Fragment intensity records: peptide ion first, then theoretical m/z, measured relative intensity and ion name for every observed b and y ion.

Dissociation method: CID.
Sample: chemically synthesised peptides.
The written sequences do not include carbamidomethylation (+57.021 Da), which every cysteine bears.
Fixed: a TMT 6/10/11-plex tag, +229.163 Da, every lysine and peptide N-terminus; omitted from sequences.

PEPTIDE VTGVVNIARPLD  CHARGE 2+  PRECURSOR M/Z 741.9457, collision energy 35
329.239 18 b1
344.182 6 y3
430.286 7 b2
487.308 9 b3
500.283 3 y4
571.320 100 y5
586.376 17 b4
618.885 2 b10^2
684.404 33 y6
685.445 32 b5
798.447 7 y7
799.488 24 b6
897.515 7 y8
912.572 7 b7
983.609 6 b8
996.584 2 y9
1053.605 5 y10
1139.710 3 b9
1154.653 12 y11

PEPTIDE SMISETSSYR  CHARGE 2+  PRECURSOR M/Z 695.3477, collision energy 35
317.202 34 b1
338.182 7 y2
425.214 7 y3
448.243 62 b2
512.246 11 y4
561.327 63 b3
613.294 100 y5
648.359 33 b4
742.337 13 y6
777.401 100 b5
829.369 76 y7
878.449 36 b6
942.453 48 y8
965.481 26 b7
1052.513 31 b8
1073.493 44 y9
1215.576 18 b9

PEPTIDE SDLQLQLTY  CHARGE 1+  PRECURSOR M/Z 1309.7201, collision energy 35
432.229 17 b2
545.313 11 b3
673.372 44 b4
786.456 41 b5
914.514 100 b6
1027.599 83 b7
1128.646 57 b8